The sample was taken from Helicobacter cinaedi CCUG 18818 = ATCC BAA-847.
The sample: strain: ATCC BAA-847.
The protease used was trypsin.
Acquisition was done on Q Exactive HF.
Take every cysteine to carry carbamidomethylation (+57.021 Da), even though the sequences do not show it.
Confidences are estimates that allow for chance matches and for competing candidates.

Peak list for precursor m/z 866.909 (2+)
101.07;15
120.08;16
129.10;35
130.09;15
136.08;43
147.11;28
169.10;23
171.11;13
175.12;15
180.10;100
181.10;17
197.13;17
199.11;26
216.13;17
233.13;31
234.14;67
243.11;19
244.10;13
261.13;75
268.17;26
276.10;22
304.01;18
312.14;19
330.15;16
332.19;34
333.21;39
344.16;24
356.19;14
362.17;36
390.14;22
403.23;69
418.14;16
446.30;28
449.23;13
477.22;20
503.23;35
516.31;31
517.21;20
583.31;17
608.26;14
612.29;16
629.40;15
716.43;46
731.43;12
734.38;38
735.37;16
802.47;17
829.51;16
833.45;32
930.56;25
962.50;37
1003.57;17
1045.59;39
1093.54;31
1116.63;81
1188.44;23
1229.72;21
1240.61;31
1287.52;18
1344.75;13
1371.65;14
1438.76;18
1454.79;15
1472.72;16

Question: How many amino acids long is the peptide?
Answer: The peptide has 15 residues.

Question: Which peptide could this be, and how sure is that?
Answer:
* YPTMFMCADAVIVSK 99%

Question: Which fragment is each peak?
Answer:
ion	m/z
b2	261.13
y2	234.14
imm. Y	136.08
y3	333.21
y9	962.50
b3	362.17
y1-H2O	129.10
y10	1093.54
a2	233.13
y11	1240.61
y1	147.11
y4	446.30
b3-H2O	344.16
internal PTMF	477.22
internal PTM-H2O	312.14
b11	1287.52
y8	802.47
y2-H2O	216.13
imm. F	120.08
internal PTM	330.15
internal CADA	418.14
y1-NH3	130.09
internal PTMFM	608.26
y12	1371.65
y7	731.43
Likely co-fragmented peptide: IM[Oxidation]QNIADTISLIAGQK [z=2] - y3 332.19, y4 403.23, b4 503.23, y5 516.31, y6 629.40, y7 716.43, y8 829.51, y9 930.56, y10 1045.59, y11 1116.63